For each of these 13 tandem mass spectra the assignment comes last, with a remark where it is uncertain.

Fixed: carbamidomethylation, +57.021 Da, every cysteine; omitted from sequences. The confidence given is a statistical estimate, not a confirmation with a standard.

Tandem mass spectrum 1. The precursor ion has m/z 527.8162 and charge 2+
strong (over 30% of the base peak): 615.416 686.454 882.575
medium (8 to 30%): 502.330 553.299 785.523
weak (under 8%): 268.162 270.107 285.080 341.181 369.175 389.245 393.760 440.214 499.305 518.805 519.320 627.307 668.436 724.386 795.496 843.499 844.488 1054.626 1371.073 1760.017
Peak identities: {"y2": 389.245, "y3": 502.330, "y4": 615.416, "y5": 686.454, "y6": 785.523, "y7": 882.575, "y8²⁺": 499.305, "b3": 270.107, "b4": 369.175, "b5": 440.214, "b6": 553.299, "a4": 341.181, "precursor-H2O²⁺": 518.805, "precursor": 1054.626, "internal PVA": 268.162}
Call: GDPVAILK(hib)R
Probability: 90%
Other possibilities: none found
Modified residues: hydroxyisobutyrylation on K8 | Theoretical neutral mass: 1053.6182 Da | Matched intensity: 92% | Bonds covered: 7 of 8 | Species: Mus musculus | Measured neutral mass: 1053.618 Da | Residues whose order the peaks leave open: K8-R9

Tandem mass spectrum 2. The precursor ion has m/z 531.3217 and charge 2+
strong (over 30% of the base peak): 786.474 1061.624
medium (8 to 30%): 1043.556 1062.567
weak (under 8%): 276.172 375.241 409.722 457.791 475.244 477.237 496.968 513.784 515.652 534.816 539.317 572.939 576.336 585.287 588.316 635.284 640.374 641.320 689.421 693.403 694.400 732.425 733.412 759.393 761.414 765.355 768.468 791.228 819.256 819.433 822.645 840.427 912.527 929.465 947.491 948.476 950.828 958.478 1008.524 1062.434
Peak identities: {"y4": 576.336, "y5": 689.421, "y6": 786.474, "y7²⁺": 457.791, "b2": 276.172, "y6-H2O": 768.468, "internal PLNK(hib)": 539.317}
Call: FKPLNK(hib)TK
Probability: 65%
Other possibilities: FKPLNKTK(hib) [25%]
The peaks do not settle the modification site.
Species: Mus musculus | Measured neutral mass: 1060.629 Da

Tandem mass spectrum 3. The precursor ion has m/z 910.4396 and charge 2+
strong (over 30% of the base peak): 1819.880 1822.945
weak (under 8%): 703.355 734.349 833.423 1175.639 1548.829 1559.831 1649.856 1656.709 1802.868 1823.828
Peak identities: {"y6": 734.349, "y7": 833.423, "y11²⁺": 703.355, "b14-NH3": 1656.709, "precursor": 1819.880}
Call: ADEVTEK(hib)QVYDAHTK
Probability: 35%
Other possibilities: none found
Measured neutral mass: 1818.865 Da

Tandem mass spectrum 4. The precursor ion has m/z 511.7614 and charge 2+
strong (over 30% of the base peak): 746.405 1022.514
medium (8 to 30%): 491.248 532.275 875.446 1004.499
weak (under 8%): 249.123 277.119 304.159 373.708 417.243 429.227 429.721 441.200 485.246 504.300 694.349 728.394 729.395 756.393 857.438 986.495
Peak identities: {"y2": 304.159, "y3": 417.243, "y4": 532.275, "y5": 746.405, "y5²⁺": 373.708, "y6": 875.446, "b2": 277.119, "b3": 491.248, "y5-H2O": 728.394, "y6-H2O": 857.438, "y6-H2O²⁺": 429.227, "y6-NH3²⁺": 429.721, "a2": 249.123, "precursor": 1022.514}
Call: FEK(hib)DLER
Probability: 90%
Other possibilities: none found
Modified residues: hydroxyisobutyrylation on K3 | Theoretical neutral mass: 1021.5080 Da | Matched intensity: 90% | Bonds covered: 5 of 6 | Species: Mus musculus | Measured neutral mass: 1021.508 Da | Residues whose order the peaks leave open: E6-R7

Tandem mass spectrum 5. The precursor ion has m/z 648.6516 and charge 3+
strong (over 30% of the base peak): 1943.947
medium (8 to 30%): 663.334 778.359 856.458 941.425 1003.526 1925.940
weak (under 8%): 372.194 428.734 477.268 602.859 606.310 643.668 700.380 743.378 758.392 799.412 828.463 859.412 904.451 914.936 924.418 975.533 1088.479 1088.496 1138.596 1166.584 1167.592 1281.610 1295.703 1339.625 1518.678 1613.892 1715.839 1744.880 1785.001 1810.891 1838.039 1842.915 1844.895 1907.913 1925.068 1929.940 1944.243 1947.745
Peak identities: {"y5": 477.268, "y6": 606.310, "y7": 663.334, "y8": 778.359, "y9": 941.425, "y10": 1088.496, "y14": 1715.839, "y15": 1844.895, "b5": 743.378, "b5²⁺": 372.194, "b6": 856.458, "b6²⁺": 428.734, "b7": 1003.526, "b8": 1166.584, "b9": 1281.610, "a6": 828.463, "a7": 975.533, "a8": 1138.596, "precursor": 1943.947}
Call: VEK(hib)HYLFYDGESVSGK
Probability: 85%
Other possibilities: none found
Modified residues: hydroxyisobutyrylation on K3 | Theoretical neutral mass: 1942.9313 Da | Matched intensity: 76% | Bonds covered: 9 of 15 | Species: Mus musculus | Measured neutral mass: 1942.933 Da | Residues whose order the peaks leave open: K3-Y5, S12-K16

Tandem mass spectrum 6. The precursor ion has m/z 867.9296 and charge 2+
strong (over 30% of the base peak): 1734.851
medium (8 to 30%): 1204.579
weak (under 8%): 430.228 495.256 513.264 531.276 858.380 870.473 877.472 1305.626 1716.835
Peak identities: {"y6": 877.472, "y9": 1204.579, "y10": 1305.626, "b5": 430.228, "b6": 531.276, "b9": 858.380, "b6-H2O": 513.264, "precursor": 1734.851}
Call: LGSTATPDDPYEVK(hib)R
Probability: 40%
Other possibilities: none found
Measured neutral mass: 1733.845 Da

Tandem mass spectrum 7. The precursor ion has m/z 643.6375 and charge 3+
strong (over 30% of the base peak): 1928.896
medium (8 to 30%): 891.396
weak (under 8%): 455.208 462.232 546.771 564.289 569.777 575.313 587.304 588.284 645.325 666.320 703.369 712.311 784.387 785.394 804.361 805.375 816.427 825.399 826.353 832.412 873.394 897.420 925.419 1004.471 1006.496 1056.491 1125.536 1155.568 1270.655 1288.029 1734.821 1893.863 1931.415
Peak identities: {"y4": 588.284, "y6": 804.361, "y7": 891.396, "y8": 1004.471, "y14": 1734.821, "b6": 666.320, "b7": 826.353, "b8": 925.419, "b10": 1125.536, "y7-H2O": 873.394, "a8": 897.420, "precursor": 1928.896}
Call: GHAK(hib)DACVISSEFHER
Probability: 35%
Other possibilities: none found
Measured neutral mass: 1927.891 Da

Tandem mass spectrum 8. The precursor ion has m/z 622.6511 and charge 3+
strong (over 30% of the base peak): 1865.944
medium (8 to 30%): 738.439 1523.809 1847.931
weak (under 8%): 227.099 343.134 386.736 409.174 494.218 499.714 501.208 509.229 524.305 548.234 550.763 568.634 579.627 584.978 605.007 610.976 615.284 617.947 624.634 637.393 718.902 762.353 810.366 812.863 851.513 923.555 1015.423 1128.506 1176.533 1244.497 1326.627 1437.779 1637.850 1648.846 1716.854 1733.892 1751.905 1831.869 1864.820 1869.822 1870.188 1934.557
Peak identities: {"y3": 524.305, "y4": 637.393, "y5": 738.439, "y6": 851.513, "y11²⁺": 718.902, "y12": 1523.809, "y13": 1637.850, "y14": 1751.905, "b4": 343.134, "b10": 1015.423, "b11": 1128.506, "b12²⁺": 615.284, "y14-H2O": 1733.892, "precursor": 1865.944}
Call: GGNNSFTHEALTLK(hib)YK
Probability: 90%
Other possibilities: none found
Modified residues: hydroxyisobutyrylation on K14 | Theoretical neutral mass: 1864.9319 Da | Matched intensity: 65% | Bonds covered: 8 of 15 | Species: Mus musculus | Measured neutral mass: 1864.931 Da | Residues whose order the peaks leave open: F6-A10, K14-K16

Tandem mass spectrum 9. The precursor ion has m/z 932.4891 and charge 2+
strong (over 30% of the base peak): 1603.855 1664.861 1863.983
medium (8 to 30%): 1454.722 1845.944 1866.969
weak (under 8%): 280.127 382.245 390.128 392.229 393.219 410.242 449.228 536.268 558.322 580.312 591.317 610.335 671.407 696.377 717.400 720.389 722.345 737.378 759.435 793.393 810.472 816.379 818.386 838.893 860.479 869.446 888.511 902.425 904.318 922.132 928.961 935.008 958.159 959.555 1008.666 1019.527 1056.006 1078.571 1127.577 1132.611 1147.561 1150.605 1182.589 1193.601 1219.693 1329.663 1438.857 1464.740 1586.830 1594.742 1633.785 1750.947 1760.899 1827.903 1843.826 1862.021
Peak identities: {"y6": 902.425, "y8": 1127.577, "y11": 1454.722, "y13": 1664.861, "b4": 410.242, "b7": 737.378, "b3-NH3": 280.127, "b4-H2O": 392.229, "b4-NH3": 393.219, "b6-NH3": 591.317, "a4": 382.245}
Call: QAPLPTEPKFDMLYK(hib)
Probability: 30%
Other possibilities: QAPLPTEPK(hib)FDMLYK [5%]
The peaks do not settle the modification site.
Measured neutral mass: 1862.964 Da

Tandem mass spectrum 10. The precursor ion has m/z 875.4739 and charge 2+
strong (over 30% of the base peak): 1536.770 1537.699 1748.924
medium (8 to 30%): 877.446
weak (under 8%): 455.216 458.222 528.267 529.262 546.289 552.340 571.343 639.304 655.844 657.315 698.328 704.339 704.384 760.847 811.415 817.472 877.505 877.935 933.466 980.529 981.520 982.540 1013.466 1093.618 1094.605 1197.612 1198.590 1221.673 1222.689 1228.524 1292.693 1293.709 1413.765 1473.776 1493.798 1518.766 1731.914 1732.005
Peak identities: {"y5": 704.384, "y6": 817.472, "y7": 980.529, "y8": 1093.618, "y9": 1221.673, "y10": 1292.693, "b5": 458.222, "b6": 529.262, "b7": 657.315, "b9": 933.466, "y4-H2O": 571.343, "b7-H2O": 639.304}
Call: GSLAEAQIYLDK(hib)VEK
Probability: 25%
Other possibilities: GSLAEAQIYLDKVEK(hib) [15%]
The peaks do not settle the modification site.
Measured neutral mass: 1748.933 Da

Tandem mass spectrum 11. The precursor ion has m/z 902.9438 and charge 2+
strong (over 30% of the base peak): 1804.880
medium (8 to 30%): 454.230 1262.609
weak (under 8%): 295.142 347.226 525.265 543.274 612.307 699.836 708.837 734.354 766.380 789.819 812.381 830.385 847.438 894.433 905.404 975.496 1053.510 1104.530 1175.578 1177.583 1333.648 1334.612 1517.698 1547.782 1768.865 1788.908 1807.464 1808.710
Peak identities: {"y3": 347.226, "y6": 734.354, "y7": 847.438, "y8": 975.496, "y9": 1104.530, "y10": 1175.578, "y11": 1262.609, "y12": 1333.648, "y13": 1547.782, "b4": 543.274, "b7": 830.385, "b3-H2O": 454.230, "b4-H2O": 525.265, "b7-H2O": 812.381, "b9-H2O": 1053.510, "precursor-NH3²⁺": 894.433, "precursor": 1804.880}
Call: EQK(hib)ASAEQIEEEVTK
Probability: 90%
Other possibilities: none found
Modified residues: hydroxyisobutyrylation on K3 | Theoretical neutral mass: 1803.8738 Da | Matched intensity: 86% | Bonds covered: 9 of 14 | Species: Mus musculus | Measured neutral mass: 1803.873 Da | Residues whose order the peaks leave open: E1-Q2, V13-K15

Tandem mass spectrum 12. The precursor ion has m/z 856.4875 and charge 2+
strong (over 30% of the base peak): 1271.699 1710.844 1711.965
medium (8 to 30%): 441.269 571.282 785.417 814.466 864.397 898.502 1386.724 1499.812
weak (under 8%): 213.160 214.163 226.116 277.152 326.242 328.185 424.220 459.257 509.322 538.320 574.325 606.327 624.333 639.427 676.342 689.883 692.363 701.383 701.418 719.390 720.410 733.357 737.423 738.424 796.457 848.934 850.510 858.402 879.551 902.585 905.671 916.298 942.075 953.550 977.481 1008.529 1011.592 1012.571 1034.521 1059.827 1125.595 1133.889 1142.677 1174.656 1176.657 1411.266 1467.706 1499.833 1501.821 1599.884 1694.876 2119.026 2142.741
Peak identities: {"y4": 571.282, "y5": 785.417, "y6": 898.502, "y7": 1011.592, "y8": 1174.656, "y9": 1271.699, "y10": 1386.724, "y11": 1499.812, "b2": 213.160, "b3": 326.242, "b4": 441.269, "b5": 538.320, "b6": 701.383, "b7": 814.466, "b7-H2O": 796.457, "precursor": 1711.965, "internal VLD": 328.185, "internal PYLLK(hib)": 701.418}
Call: LVLDPYLLK(hib)YFNK
Probability: 90%
Other possibilities: none found
Modified residues: hydroxyisobutyrylation on K9 | Theoretical neutral mass: 1710.9596 Da | Matched intensity: 54% | Bonds covered: 8 of 12 | Species: Mus musculus | Measured neutral mass: 1710.960 Da | Residues whose order the peaks leave open: L1-V2, Y10-K13

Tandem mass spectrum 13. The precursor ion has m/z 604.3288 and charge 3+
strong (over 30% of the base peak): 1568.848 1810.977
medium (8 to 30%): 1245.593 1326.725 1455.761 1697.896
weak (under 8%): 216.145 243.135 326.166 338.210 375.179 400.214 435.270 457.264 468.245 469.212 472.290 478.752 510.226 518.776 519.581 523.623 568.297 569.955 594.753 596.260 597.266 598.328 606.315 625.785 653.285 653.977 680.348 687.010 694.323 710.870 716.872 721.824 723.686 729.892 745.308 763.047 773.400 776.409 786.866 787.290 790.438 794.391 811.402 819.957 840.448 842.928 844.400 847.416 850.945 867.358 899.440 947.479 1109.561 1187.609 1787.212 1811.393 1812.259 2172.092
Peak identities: none
Call: not identified
Measured neutral mass: 1809.965 Da

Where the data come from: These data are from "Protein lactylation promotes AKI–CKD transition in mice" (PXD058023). Taxon: Mus musculus. The study asks whether protein lactylation drives the transition from acute kidney injury to chronic kidney disease in mice. Severe and moderate ischemic AKI models (35 or 25 min bilateral renal ischemia) were compared, and the lactylome of kidney tissue was profiled over time after injury. enzyme=trypsin. Mass spectrometer: timsTOF Pro. Fragments with a clear isotope pattern were recalculated as singly charged ions.